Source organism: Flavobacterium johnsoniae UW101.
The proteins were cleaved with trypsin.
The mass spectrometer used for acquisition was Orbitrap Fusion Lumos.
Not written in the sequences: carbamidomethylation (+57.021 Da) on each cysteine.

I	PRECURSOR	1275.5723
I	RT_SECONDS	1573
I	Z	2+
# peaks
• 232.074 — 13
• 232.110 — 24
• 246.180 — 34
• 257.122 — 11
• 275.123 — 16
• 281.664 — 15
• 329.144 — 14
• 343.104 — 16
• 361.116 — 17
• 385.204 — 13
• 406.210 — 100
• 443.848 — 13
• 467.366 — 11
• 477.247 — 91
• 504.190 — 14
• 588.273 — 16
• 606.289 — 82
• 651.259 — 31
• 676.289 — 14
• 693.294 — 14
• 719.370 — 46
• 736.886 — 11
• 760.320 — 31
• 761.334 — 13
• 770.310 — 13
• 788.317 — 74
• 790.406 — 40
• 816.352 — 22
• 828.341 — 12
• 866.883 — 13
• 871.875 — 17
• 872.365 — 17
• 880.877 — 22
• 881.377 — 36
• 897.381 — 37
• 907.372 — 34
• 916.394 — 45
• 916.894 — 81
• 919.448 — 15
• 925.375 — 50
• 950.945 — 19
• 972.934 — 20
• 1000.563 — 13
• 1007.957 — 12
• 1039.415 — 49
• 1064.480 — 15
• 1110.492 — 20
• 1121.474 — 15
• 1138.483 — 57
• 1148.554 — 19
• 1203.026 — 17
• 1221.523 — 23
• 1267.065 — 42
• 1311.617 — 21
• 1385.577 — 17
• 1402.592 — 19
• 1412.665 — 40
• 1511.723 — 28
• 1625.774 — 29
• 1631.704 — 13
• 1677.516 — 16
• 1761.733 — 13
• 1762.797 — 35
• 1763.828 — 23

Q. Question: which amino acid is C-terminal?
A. Lysine, i.e. K.

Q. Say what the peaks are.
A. y3 = 406.210, y4 = 477.247, y5 = 606.289, b15++ 13C = 916.894, b6 = 788.317, b9 = 1138.483, b7 = 925.375, b8 = 1039.415, y6 = 719.370, b15++ = 916.394, precursor-NH3++ = 1267.065, y7 = 790.406, y12 = 1412.665, a7 = 897.381, b14++ 13C = 881.377, y2 = 246.180, b7-H2O = 907.372, a6 = 760.320, b5 = 651.259, y14 = 1625.774, y13 = 1511.723, b10-H2O = 1221.523, b13++ = 816.352, b14++ = 880.877, y11 = 1311.617, a9 = 1110.492, b16++ = 972.934, b11 = 1402.592, y10 = 1148.554, internal EAC = 361.116, b11-NH3 = 1385.577, b14-H2O++ = 871.875, b14-NH3++ = 872.365, internal EAC-H2O = 343.104, internal HH = 275.123, y5-H2O = 588.273, y8 = 919.448, b11-NH3++ = 693.294, internal DHHN = 504.190, internal QEA = 329.144, b6-H2O = 770.310, internal AIEA = 385.204, internal AC = 232.074, b13 = 1631.704, y17++ = 1007.957

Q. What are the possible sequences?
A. DKYEDHHNVTYTQEAIEACVK [near certain]